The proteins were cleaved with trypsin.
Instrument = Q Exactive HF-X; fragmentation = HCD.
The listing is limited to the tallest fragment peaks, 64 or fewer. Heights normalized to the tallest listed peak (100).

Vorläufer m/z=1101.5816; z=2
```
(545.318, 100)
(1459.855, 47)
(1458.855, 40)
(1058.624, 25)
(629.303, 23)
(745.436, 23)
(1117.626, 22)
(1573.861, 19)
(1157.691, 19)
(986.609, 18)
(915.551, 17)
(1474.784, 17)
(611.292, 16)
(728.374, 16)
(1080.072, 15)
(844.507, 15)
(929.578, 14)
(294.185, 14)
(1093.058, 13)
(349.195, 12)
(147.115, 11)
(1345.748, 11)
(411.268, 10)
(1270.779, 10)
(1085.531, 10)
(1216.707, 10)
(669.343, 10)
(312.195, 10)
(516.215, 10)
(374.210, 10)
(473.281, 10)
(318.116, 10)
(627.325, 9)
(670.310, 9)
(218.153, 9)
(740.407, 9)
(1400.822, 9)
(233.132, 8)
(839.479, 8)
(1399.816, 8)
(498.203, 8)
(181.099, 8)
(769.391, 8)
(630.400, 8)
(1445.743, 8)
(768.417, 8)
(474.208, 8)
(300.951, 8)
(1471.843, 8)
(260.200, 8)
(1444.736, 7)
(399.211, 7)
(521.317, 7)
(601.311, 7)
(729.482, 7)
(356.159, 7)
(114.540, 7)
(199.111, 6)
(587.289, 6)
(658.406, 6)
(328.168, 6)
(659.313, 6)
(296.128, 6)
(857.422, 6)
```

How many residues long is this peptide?
Peptide length = 21 residues.

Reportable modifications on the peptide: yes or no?
No, nothing to report.

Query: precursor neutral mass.
By the relation M = (m/z − 1.00728) × 2, M is 2201.149 Da.

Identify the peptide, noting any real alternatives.
1. MADPTIVEEVMAAVSIPVMAK	99%

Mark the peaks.
147.115 y1 | 181.099 internal PT-H2O | 199.111 internal PT | 218.153 y2 | 294.185 internal PTI-H2O | 312.195 internal PTI | 318.116 b3 | 349.195 y3 | 399.211 internal PVMA | 411.268 internal PTIV | 516.215 b5 | 545.318 y5 | 601.311 a6 | 611.292 b6-H2O | 629.303 b6 | 658.406 y6 | 728.374 b7 | 745.436 y7 | 844.507 y8 | 857.422 b8 | 915.551 y9 | 1085.531 b10 | 1093.058 prec-NH3++ | 1117.626 y11 | 1345.748 y13 | 1474.784 y14 | 1573.861 y15

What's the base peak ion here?
The peak at m/z 545.318 is y5: the last 5 residues (PVMAK), charge 1+.

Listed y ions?
y1, y2, y3, y5, y6, y7, y8, y9, y11, y13, y14 and y15.